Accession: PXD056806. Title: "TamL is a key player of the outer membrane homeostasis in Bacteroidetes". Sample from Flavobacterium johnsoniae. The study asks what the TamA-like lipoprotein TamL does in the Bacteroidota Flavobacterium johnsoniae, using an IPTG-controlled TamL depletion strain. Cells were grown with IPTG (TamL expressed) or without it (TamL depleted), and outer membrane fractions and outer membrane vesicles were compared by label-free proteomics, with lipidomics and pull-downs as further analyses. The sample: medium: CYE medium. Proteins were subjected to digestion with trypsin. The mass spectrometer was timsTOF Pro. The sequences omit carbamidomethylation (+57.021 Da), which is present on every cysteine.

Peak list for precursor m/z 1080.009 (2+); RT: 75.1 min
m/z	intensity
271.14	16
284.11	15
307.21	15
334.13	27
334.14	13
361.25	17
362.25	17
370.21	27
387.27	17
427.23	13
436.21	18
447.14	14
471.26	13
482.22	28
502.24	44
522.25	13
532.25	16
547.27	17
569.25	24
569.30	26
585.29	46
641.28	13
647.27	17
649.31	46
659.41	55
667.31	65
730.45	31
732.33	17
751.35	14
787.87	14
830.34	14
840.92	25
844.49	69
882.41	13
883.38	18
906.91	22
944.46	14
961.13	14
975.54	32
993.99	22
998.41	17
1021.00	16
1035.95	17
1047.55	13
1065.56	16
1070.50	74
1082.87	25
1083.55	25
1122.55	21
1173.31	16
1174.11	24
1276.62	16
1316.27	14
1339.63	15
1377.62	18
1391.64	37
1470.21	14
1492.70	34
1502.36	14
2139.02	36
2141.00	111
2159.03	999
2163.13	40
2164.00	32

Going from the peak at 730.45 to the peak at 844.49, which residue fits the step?
For a gap of 114.04, the match is asparagine (N), with residue mass 114.04.

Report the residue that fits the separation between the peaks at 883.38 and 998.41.
That is a gap of 115.03, so it matches aspartate (D) (residue mass 115.03).

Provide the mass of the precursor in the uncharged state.
2158.003 Da, calculated as (m/z − 1.00728) × 2.

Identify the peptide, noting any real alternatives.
{"GEFFSVTDDDAMNAGLQLTK": "99%"}

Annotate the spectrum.
b3: 334.14
y3: 361.25
b6-H2O: 649.31
y6: 659.41
b6: 667.31
y7: 730.45
y15-NH3++: 787.87
y8: 844.49
b8: 883.38
y9: 975.54
b9: 998.41
y12: 1276.62
y13: 1391.64
y14: 1492.70

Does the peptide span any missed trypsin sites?
Zero missed sites.

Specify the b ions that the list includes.
b3, b6, b8 and b9.

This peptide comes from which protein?
Tryptophan synthase beta chain (trpB, A0A1M5JDA4), residues 325 to 344.

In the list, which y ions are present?
y3, y6, y7, y8, y9, y12, y13 and y14.